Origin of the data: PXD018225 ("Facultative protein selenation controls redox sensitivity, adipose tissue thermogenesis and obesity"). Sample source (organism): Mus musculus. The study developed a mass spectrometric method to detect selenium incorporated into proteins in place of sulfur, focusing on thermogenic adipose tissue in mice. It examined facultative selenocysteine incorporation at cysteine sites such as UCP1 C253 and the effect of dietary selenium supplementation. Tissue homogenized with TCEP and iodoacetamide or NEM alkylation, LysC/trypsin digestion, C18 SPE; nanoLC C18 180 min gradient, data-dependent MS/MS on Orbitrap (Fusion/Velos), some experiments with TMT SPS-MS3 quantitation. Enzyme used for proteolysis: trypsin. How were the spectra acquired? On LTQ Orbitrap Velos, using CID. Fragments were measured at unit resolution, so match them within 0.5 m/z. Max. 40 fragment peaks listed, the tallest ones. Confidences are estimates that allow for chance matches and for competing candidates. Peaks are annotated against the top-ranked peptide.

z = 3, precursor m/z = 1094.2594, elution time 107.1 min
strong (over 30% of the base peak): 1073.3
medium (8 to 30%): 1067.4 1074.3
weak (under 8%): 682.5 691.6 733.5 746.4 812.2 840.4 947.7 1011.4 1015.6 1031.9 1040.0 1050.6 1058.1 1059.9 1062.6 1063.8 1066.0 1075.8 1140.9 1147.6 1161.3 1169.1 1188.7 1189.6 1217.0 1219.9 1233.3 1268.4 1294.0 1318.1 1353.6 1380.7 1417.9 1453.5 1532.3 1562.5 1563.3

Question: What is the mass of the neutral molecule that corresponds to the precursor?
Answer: Multiplying (m/z − 1.00728) by 3 gives a neutral mass of 3279.756 Da.

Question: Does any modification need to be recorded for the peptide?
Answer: Yes. Mods: a TMT 6/10/11-plex tag on the N-terminus, oxidation on M3, N-ethylmaleimide on C13, a TMT 6/10/11-plex tag on K23 and a TMT 6/10/11-plex tag on K24.

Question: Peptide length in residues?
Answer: Number of residues: 24.

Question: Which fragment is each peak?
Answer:
733.5  y2+ +K[TMT6plex]K[TMT6plex]
947.7  y4+ +TL
1075.8  y5+ +Q
1294.0  y7+ +FA
812.2  y10++ +LES
1140.9  y15++
1268.4  y18++ +ASP
746.4  b6+

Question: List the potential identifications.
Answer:
#1 [TMT6plex]-AGM[Oxidation]AAVASPISNC[Nethylmaleimide]DLESFAQTLK[TMT6plex]K[TMT6plex] [confident]

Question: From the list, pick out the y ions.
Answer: y2, y4, y5, y7, y10, y15 and y18.